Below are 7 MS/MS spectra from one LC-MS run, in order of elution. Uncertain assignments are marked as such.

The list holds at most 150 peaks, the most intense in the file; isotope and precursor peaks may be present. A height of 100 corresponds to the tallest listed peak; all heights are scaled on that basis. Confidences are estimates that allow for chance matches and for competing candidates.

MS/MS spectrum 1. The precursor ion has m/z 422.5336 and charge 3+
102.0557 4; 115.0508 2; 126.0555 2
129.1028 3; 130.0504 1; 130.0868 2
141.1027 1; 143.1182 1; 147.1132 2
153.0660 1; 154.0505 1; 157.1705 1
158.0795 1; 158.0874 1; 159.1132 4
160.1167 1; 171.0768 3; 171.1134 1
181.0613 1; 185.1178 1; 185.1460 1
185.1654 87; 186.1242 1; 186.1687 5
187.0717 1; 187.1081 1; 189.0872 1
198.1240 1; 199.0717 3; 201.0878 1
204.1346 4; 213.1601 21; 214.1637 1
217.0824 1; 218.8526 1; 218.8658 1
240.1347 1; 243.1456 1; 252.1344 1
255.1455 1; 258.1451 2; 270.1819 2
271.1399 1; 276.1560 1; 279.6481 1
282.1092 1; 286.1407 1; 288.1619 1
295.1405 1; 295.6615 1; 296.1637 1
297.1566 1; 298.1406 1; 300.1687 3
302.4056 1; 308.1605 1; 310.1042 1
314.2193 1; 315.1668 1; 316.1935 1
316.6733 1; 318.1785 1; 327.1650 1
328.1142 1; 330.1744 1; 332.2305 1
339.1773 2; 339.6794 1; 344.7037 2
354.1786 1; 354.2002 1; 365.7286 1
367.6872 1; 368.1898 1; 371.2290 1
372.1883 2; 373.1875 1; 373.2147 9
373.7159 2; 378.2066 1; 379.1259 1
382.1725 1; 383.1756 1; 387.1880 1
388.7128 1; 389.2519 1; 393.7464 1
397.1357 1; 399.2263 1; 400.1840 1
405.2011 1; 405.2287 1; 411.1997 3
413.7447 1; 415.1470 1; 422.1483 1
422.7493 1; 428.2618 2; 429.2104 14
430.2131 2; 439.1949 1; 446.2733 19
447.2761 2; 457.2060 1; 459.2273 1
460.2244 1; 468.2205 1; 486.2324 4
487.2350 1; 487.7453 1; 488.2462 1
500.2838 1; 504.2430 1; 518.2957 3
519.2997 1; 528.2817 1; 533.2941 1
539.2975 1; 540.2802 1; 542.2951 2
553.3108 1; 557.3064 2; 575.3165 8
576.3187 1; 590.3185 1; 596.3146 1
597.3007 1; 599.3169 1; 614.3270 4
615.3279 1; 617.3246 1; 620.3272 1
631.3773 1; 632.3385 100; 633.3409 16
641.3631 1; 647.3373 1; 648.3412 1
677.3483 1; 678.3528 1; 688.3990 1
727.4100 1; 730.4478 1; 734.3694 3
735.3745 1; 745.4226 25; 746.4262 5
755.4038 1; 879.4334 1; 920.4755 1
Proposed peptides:
1. ESESVSK[GG]EEK, probability 90%
Backbone bonds with an ion: 7 of 9
Observed mass: 1264.579 Da
Interpreted peaks: 102.0557 is a1, 129.1028 is y1-18, 130.0868 is y1-17, 147.1132 is y1, 189.0872 is a2, 199.0717 is b2-18, 217.0824 is b2, 258.1451 is y2-18, 276.1560 is y2, 315.1668 is y4-18^2, 328.1142 is b3-18, 367.6872 is y5^2, 368.1898 is y5^2 iso1, 387.1880 is y3-18, 405.2011 is y3, 415.1470 is b4-18, 647.3373 is y4, 648.3412 is y4 iso1, 734.3694 is y5, 735.3745 is y5 iso1, 920.4755 is y7

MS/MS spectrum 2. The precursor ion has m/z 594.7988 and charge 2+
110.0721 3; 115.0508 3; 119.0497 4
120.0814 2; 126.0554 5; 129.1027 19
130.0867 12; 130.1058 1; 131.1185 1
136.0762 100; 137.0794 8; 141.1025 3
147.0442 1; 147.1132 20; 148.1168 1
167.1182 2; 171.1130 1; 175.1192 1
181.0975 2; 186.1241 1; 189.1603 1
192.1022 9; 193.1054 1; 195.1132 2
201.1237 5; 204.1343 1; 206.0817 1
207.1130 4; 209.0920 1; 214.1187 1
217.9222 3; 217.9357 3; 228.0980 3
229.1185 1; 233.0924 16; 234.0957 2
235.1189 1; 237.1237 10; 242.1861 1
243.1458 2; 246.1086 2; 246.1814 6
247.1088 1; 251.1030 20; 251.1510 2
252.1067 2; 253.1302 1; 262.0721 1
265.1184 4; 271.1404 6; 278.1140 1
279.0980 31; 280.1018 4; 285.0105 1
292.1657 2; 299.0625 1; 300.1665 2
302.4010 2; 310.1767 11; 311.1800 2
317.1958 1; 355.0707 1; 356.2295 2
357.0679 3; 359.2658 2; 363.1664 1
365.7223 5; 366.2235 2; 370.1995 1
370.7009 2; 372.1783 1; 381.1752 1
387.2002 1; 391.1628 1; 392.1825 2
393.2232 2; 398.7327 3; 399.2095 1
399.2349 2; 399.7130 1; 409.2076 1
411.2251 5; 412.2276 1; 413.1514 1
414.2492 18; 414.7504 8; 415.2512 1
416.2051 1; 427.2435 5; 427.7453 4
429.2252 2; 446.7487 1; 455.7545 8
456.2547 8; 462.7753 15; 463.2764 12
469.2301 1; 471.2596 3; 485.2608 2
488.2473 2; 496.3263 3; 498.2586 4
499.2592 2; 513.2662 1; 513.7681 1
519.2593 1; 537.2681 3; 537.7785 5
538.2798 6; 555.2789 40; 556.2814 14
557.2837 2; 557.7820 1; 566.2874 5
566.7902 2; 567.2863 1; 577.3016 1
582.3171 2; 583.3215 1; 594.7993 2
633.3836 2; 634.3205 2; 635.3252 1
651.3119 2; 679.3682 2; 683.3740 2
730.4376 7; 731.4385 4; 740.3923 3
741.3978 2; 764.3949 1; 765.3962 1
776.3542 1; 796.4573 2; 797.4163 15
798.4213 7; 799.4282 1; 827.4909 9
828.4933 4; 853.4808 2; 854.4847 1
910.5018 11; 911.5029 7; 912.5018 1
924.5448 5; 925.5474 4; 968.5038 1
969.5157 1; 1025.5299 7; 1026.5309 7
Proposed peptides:
1. YDLK[GG]GSTYK, probability 99%
Backbone bonds with an ion: 8 of 8
Observed mass: 1187.583 Da
Interpreted peaks: 129.1027 is y1-18, 130.0867 is y1-17, 130.1058 is y1-18 iso1, 136.0762 is imm Y, 137.0794 is imm Y iso1, 147.1132 is y1, 148.1168 is y1 iso1, 201.1237 is internal DL-28, 228.0980 is internal GST-18, 229.1185 is internal DL, 237.1237 is internal TY-28, 246.1086 is internal GST, 247.1088 is internal TY-18, 251.1030 is a2, 252.1067 is a2 iso1, 265.1184 is internal TY, 279.0980 is b2, 280.1018 is b2 iso1, 292.1657 is y2-18, 300.1665 is internal K[GG]G, 310.1767 is y2, 311.1800 is y2 iso1, 356.2295 is internal LK[GG], 381.1752 is b6-17^2, 387.2002 is internal K[GG]GS, 392.1825 is b3, 399.2095 is y6^2, 411.2251 is y3, 412.2276 is y3 iso1, 446.7487 is y7-18^2, 455.7545 is y7^2, 456.2547 is y7^2 iso1, 471.2596 is internal DLK[GG], 488.2473 is internal K[GG]GST, 498.2586 is y4, 499.2592 is y4 iso1, 513.2662 is y8^2, 513.7681 is y8^2 iso1, 537.2681 is y5-18, 555.2789 is y5, 556.2814 is y5 iso1, 557.2837 is y5 iso2, 594.7993 is precursor^2, 634.3205 is b4, 635.3252 is b4 iso1, 797.4163 is y6, 798.4213 is y6 iso1, 799.4282 is y6 iso2, 910.5018 is y7, 911.5029 is y7 iso1, 912.5018 is y7 iso2, 1025.5299 is y8, 1026.5309 is y8 iso1

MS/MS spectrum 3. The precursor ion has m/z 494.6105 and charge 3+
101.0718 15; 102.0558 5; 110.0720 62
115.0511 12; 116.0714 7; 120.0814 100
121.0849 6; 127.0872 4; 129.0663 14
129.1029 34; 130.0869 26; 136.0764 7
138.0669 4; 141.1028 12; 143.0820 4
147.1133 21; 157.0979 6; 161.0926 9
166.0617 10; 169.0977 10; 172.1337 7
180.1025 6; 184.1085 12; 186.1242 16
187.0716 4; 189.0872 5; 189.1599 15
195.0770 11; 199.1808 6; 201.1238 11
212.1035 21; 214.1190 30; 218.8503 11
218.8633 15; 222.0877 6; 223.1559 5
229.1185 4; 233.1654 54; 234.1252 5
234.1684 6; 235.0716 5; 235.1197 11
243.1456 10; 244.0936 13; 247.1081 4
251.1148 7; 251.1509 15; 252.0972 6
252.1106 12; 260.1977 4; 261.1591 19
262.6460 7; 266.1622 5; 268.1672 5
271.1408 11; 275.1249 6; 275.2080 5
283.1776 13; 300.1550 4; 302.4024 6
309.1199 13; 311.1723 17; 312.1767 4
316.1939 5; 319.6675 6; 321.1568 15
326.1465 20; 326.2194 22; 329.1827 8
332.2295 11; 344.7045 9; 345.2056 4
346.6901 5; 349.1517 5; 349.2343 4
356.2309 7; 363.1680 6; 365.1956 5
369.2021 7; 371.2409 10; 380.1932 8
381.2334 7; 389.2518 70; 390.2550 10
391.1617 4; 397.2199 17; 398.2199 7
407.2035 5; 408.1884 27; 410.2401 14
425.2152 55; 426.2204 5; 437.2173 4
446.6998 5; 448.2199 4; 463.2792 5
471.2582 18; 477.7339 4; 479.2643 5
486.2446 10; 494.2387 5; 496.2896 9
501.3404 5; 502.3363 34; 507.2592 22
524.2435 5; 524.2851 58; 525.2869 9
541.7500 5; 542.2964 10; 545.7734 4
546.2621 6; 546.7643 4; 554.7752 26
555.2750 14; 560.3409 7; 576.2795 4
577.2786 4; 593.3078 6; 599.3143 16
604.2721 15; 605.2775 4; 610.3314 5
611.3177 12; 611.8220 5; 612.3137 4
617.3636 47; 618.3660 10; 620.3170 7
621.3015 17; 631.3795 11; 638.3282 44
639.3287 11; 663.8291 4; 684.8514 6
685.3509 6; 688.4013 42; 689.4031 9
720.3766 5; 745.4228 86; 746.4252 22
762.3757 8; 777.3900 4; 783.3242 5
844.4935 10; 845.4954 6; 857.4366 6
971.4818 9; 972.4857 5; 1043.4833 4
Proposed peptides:
1. NPGGVVNVGADIK[GG]K, probability 99%
Backbone bonds with an ion: 11 of 13
Observed mass: 1480.810 Da
Interpreted peaks: 101.0718 is internal GA-28, 115.0511 is internal GG, 129.0663 is internal GA, 129.1029 is y1-18, 130.0869 is y1-17, 147.1133 is y1, 157.0979 is internal GV, 184.1085 is a2, 186.1242 is internal VN-28, 187.0716 is internal AD, 195.0770 is b2-17, 201.1238 is internal DI-28, 212.1035 is b2, 214.1190 is internal VN, 229.1185 is internal DI, 244.0936 is internal GAD, 251.1148 is b3-18, 252.0972 is b3-17, 271.1408 is internal NVG, 300.1550 is internal ADI, 309.1199 is b4-17, 311.1723 is internal PGGV, 312.1767 is internal PGGV iso1, 326.1465 is b4, 344.7045 is y5^2, 345.2056 is y5^2 iso1, 356.2309 is internal IK[GG], 371.2409 is y2-18, 389.2518 is y2, 390.2550 is y2 iso1, 397.2199 is a5, 398.2199 is a5 iso1, 407.2035 is b5-18, 408.1884 is b5-17, 410.2401 is internal PGGVV, 425.2152 is b5, 426.2204 is b5 iso1, 471.2582 is y8-17^2, 496.2896 is a6, 502.3363 is y3, 507.2592 is b6-17, 524.2851 is b6, 525.2869 is b6 iso1, 542.2964 is internal ADIK[GG], 610.3314 is a7, 617.3636 is y4, 618.3660 is y4 iso1, 620.3170 is b7-18, 621.3015 is b7-17, 638.3282 is b7, 639.3287 is b7 iso1, 688.4013 is y5, 689.4031 is y5 iso1, 720.3766 is b8-17, 745.4228 is y6, 746.4252 is y6 iso1, 777.3900 is b9-17, 844.4935 is y7, 845.4954 is y7 iso1

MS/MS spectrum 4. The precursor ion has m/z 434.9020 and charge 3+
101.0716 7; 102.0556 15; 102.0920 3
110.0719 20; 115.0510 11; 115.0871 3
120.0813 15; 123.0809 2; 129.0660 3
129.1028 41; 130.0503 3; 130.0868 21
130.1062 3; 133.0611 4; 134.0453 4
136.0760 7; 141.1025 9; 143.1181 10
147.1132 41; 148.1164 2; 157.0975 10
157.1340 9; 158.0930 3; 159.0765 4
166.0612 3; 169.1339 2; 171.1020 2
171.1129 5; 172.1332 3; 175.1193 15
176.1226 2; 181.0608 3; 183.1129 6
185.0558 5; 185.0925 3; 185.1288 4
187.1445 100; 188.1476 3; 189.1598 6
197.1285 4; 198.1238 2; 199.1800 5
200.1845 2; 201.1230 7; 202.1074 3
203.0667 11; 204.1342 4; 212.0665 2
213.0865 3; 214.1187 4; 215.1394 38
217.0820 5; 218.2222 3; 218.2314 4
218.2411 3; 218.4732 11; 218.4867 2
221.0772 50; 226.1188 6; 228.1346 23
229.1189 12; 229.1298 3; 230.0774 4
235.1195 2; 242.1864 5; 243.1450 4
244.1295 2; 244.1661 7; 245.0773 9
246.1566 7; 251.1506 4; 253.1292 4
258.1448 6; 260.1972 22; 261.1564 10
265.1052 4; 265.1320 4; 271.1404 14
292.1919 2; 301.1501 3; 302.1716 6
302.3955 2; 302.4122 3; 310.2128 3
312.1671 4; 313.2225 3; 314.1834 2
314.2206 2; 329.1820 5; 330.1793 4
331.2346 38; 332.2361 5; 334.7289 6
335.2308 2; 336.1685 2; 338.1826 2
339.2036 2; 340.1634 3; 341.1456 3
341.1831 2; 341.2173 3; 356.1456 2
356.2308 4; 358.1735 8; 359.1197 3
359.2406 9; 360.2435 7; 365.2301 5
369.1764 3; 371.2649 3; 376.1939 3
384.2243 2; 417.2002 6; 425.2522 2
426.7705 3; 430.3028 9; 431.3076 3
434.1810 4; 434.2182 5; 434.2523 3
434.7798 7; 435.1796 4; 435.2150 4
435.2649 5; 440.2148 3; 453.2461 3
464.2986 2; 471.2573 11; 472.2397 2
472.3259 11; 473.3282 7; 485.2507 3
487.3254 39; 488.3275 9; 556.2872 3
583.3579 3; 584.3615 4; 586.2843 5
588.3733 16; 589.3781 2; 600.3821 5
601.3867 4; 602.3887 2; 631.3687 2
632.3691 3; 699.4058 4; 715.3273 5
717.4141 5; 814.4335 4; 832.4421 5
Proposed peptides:
1. DK[GG]LDETGVALK, probability 99%
Backbone bonds with an ion: 9 of 10
Observed mass: 1301.684 Da
Interpreted peaks: 102.0556 is imm E, 129.1028 is y1-18, 130.0868 is y1-17, 130.1062 is y1-18 iso1, 147.1132 is y1, 148.1164 is y1 iso1, 228.1346 is internal GVA, 242.1864 is y2-18, 244.1661 is y5^2, 258.1448 is internal TGV, 260.1972 is y2, 313.2225 is y3-18, 329.1820 is internal TGVA, 330.1793 is a2, 331.2346 is y3, 332.2361 is y3 iso1, 340.1634 is b2-18, 341.1456 is b2-17, 341.2173 is internal GVAL, 358.1735 is b2, 430.3028 is y4, 431.3076 is y4 iso1, 453.2461 is b3-18, 471.2573 is b3, 487.3254 is y5, 488.3275 is y5 iso1, 586.2843 is b4, 588.3733 is y6, 589.3781 is y6 iso1, 699.4058 is y7-18, 715.3273 is b5, 717.4141 is y7, 814.4335 is y8-18, 832.4421 is y8

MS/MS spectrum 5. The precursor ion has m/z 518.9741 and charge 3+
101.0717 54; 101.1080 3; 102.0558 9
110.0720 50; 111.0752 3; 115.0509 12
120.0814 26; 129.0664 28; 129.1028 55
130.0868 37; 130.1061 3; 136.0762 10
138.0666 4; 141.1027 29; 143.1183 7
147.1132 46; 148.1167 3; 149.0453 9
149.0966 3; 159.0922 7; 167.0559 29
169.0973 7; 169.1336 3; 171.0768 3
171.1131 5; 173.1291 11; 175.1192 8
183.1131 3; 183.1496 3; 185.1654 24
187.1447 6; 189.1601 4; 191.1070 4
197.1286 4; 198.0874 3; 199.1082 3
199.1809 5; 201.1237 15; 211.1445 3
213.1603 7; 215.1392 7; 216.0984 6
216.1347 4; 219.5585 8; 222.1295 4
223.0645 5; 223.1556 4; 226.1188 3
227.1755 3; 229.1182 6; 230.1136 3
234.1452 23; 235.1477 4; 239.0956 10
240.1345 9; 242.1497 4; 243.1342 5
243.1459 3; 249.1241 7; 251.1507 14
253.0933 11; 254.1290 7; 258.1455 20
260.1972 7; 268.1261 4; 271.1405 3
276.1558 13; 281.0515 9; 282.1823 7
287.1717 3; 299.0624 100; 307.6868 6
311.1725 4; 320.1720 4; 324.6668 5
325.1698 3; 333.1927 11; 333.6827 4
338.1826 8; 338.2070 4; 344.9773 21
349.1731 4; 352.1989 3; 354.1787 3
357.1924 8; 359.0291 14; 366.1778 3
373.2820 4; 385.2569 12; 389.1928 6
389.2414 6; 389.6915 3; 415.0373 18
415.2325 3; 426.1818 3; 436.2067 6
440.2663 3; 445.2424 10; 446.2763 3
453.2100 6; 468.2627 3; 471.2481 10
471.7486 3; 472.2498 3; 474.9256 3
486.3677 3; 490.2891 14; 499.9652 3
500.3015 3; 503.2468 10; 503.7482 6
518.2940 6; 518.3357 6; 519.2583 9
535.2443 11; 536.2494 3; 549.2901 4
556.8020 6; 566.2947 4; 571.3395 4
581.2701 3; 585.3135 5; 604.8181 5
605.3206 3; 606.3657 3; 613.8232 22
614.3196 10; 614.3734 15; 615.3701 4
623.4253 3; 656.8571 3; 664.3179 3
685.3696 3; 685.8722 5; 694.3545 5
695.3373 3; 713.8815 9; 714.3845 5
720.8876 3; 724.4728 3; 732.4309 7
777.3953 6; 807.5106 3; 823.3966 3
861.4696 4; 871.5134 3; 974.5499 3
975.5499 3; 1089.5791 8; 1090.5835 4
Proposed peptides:
1. K[GG]TAGLVM[Oxidation]THLILK, probability 55%
2. RELQEREQLLIK, probability 35%
Observed mass: 1553.900 Da
Interpreted peaks, assuming the first: 101.1080 is imm K, 110.0720 is imm H, 111.0752 is imm H iso1, 129.1028 is y1-18, 130.0868 is y1-17, 130.1061 is y1-18 iso1, 147.1132 is y1, 148.1167 is y1 iso1, 187.1447 is y3^2, 260.1972 is y2, 373.2820 is y3, 415.2325 is b3, 486.3677 is y4, 606.3657 is y11^2, 623.4253 is y5, 724.4728 is y6, 807.5106 is y7-64, 871.5134 is y7

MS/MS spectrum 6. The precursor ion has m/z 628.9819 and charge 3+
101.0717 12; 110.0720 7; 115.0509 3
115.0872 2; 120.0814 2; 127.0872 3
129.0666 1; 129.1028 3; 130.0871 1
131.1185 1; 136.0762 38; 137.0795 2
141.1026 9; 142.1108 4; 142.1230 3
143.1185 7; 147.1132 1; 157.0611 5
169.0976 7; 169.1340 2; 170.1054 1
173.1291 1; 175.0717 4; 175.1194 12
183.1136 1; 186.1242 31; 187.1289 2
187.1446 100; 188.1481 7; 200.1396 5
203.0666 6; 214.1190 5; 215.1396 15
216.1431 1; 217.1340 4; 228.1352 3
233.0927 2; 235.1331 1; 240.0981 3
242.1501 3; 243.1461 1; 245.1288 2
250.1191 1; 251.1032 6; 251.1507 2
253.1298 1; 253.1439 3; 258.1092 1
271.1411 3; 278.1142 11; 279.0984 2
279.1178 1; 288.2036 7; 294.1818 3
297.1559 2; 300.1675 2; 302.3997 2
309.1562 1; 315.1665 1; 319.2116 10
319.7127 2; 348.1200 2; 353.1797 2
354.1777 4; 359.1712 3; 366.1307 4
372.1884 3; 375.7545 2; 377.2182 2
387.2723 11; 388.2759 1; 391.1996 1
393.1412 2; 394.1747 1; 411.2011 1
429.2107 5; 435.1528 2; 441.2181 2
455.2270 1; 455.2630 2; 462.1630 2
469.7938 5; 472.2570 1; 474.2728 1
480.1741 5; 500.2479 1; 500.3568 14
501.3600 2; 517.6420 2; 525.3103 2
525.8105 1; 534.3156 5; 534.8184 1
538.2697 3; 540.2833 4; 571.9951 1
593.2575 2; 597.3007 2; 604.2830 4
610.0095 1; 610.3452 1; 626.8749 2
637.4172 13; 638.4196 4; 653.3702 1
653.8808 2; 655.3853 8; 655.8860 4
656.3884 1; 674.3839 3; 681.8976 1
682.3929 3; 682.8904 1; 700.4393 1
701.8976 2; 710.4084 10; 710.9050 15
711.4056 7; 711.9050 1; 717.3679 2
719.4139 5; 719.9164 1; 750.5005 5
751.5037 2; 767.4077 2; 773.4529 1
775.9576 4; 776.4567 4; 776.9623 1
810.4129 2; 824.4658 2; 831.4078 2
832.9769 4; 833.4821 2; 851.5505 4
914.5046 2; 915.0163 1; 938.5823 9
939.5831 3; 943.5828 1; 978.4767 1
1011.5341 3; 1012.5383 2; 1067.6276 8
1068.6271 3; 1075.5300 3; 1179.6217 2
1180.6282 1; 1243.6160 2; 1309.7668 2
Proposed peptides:
1. NVGK[GG]EPAPFNLYM[Oxidation]FK, probability 99%
Backbone bonds with an ion: 11 of 14
Observed mass: 1883.924 Da
Interpreted peaks: 120.0814 is imm F, 129.1028 is y1-18, 130.0871 is y1-17, 136.0762 is imm Y, 137.0795 is imm Y iso1, 147.1132 is y1, 186.1242 is a2, 187.1289 is a2 iso1, 214.1190 is b2, 243.1461 is a3, 253.1298 is b3-18, 271.1411 is b3, 294.1818 is y2, 377.2182 is y3-64, 441.2181 is y3, 538.2697 is y8^2, 540.2833 is y4-64, 604.2830 is y4, 653.3702 is y5-64, 717.3679 is y5, 767.4077 is y6-64, 810.4129 is b7, 831.4078 is y6, 978.4767 is y7, 1011.5341 is y8-64, 1012.5383 is y8-64 iso1, 1075.5300 is y8, 1179.6217 is y10-64, 1180.6282 is y10-64 iso1, 1243.6160 is y10

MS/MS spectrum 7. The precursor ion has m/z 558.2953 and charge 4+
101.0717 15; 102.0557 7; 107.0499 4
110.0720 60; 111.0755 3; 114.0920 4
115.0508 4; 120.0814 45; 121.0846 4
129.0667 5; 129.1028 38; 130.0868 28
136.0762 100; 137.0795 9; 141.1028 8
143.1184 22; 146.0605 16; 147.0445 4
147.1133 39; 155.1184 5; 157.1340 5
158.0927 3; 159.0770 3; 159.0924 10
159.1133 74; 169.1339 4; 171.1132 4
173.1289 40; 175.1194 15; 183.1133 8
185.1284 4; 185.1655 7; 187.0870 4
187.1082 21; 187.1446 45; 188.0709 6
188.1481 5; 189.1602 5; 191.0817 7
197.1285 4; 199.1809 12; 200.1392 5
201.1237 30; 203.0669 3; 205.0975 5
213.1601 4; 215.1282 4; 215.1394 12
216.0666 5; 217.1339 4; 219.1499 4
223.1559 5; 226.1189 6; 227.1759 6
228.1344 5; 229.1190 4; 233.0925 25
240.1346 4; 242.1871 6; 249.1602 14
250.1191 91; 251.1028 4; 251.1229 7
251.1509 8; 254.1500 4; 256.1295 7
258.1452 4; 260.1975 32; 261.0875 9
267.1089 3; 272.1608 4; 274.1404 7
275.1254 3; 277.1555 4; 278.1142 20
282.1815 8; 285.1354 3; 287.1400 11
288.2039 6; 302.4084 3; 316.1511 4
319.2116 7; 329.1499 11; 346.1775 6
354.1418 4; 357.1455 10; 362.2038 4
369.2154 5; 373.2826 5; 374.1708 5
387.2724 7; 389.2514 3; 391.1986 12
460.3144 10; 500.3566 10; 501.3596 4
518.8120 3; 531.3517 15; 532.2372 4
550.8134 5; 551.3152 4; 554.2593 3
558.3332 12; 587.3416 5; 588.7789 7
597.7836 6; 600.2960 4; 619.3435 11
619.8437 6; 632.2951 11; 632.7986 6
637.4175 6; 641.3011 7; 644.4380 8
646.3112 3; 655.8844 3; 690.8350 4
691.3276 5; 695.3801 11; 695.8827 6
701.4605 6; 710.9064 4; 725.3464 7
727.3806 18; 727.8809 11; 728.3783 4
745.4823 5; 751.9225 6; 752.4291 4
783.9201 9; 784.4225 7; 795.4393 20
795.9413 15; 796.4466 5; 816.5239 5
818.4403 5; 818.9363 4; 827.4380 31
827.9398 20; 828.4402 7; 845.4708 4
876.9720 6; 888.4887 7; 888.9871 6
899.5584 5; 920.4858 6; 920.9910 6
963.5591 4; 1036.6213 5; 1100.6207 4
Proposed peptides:
1. NYLSVSLSEHHM[Oxidation]ATLASIIK, probability 99%
Backbone bonds with an ion: 17 of 19
Observed mass: 2229.152 Da
Interpreted peaks: 102.0557 is imm E, 110.0720 is imm H, 111.0755 is imm H iso1, 129.1028 is y1-18, 130.0868 is y1-17, 136.0762 is imm Y, 137.0795 is imm Y iso1, 147.1133 is y1, 157.1340 is internal LA-28, 159.0770 is internal AS, 159.1133 is internal SV-28, 173.1289 is internal LS-28, 183.1133 is internal LS-18, 185.1284 is internal LA, 187.1082 is internal SV, 187.1446 is y3^2, 197.1285 is internal TL-18, 199.1809 is internal II-28, 201.1237 is internal LS, 215.1394 is internal TL, 227.1759 is internal II, 242.1871 is y2-18, 249.1602 is internal YL-28, 250.1191 is a2, 251.1229 is a2 iso1, 254.1500 is internal LAS-18, 256.1295 is internal SVS-18, 260.1975 is y2, 261.0875 is b2-17, 267.1089 is internal EH, 272.1608 is internal LAS, 274.1404 is internal SVS, 275.1254 is internal HH, 277.1555 is internal YL, 278.1142 is b2, 354.1418 is internal SEH, 373.2826 is y3, 374.1708 is b3-17, 391.1986 is b3, 460.3144 is y4, 518.8120 is y10-64^2, 531.3517 is y5, 550.8134 is y10^2, 551.3152 is y10^2 iso1, 587.3416 is y11-64^2, 619.3435 is y11^2, 619.8437 is y11^2 iso1, 644.4380 is y6, 695.3801 is y13-64^2, 695.8827 is y13-64^2 iso1, 727.3806 is y13^2, 727.8809 is y13^2 iso1, 728.3783 is y13^2 iso2, 745.4823 is y7, 751.9225 is y14-64^2, 752.4291 is y14-64^2 iso1, 783.9201 is y14^2, 784.4225 is y14^2 iso1, 795.4393 is y15-64^2, 795.9413 is y15-64^2 iso1, 796.4466 is y15-64^2 iso2, 816.5239 is y8, 818.4403 is y15-18^2, 818.9363 is y15-18^2 iso1, 827.4380 is y15^2, 827.9398 is y15^2 iso1, 828.4402 is y15^2 iso2, 876.9720 is y16^2, 888.4887 is y17-64^2, 888.9871 is y17-64^2 iso1, 899.5584 is y9-64, 920.4858 is y17^2, 920.9910 is y17^2 iso1, 963.5591 is y9, 1036.6213 is y10-64, 1100.6207 is y10

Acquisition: The sample comes from Homo sapiens. Lysis in SDC buffer, reduction/alkylation, trypsin/LysC digestion; basic reversed-phase fractionation into 96 fractions concatenated into pools; K-ε-GG antibody diGly enrichment; nanoLC (50 cm C18) on Q Exactive HF-X, DDA Top12 HCD for library. Experimental condition: strain: U2OS; material: cells; treatment: MG132 (proteasome inhibitor); dose: 10 µM; time: 4 h; medium: DMEM with 10% fetal bovine serum; extract: diGly (K-ε-GG) antibody enrichment; fraction: pool P2. The protein sample was treated with trypsin for digestion. Fragment ions were generated by HCD.